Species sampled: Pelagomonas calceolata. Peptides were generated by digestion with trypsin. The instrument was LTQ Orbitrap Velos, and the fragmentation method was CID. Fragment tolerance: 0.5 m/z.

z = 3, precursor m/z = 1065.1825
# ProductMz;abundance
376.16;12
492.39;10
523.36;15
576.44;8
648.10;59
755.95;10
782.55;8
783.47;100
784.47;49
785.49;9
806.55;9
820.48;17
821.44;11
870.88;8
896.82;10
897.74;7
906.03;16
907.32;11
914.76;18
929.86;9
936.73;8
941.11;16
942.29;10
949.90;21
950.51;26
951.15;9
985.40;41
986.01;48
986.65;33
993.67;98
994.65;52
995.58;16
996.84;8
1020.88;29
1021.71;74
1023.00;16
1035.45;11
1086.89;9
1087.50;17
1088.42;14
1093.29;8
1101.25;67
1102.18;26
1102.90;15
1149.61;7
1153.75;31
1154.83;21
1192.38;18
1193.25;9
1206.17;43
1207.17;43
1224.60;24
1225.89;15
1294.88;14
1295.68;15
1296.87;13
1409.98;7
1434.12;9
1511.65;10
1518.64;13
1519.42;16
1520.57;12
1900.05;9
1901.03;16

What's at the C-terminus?
K, lysine.

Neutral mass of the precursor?
Result 3192.526 Da; calc: (m/z − 1.00728) × 3.

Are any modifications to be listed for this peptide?
Yes. The peptide carries the following: a TMT 6/10/11-plex tag on the N-terminus, carbamidomethylation on C4, carbamidomethylation on C18 and a TMT 6/10/11-plex tag on K24.

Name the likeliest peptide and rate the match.
[+229.1629]-VYNC[+57.0215]GRAEDSEETSAAAC[+57.0215]PLPYFK[+229.1629] - high, 99%

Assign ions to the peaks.
376.16: y1+, 492.39: b2+, 523.36: y2+, 648.10: b9++, 755.95: b11++, 783.47: y4+, 784.47: y4+ M+1, 806.55: b5-NH3+, 820.48: b12++, 870.88: b13++, 896.82: y5+, 907.32: y14++, 914.76: b14++, 941.11: b15-H2O++, 985.40: b16++, 993.67: y6+, 994.65: y6+ M+1, 1020.88: b17++, 1101.25: b18++, 1149.61: b19++, 1153.75: y7+, 1154.83: y7+ M+1, 1206.17: b20++, 1224.60: y8+, 1294.88: y21++, 1295.68: y9+, 1296.87: y9+ M+1, 1409.98: b23++, 1900.05: y15+

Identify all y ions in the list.
y1, y2, y4, y5, y6, y7, y8, y9, y14, y15 and y21.

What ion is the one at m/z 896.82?
m/z 896.82: y5+, the last 5 residues (LPYFK), charge 1+.

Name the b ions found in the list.
b2, b9, b11, b12, b13, b14, b16, b17, b18, b19, b20 and b23.

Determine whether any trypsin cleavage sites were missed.
No cut occurred after R6, so the count is 1.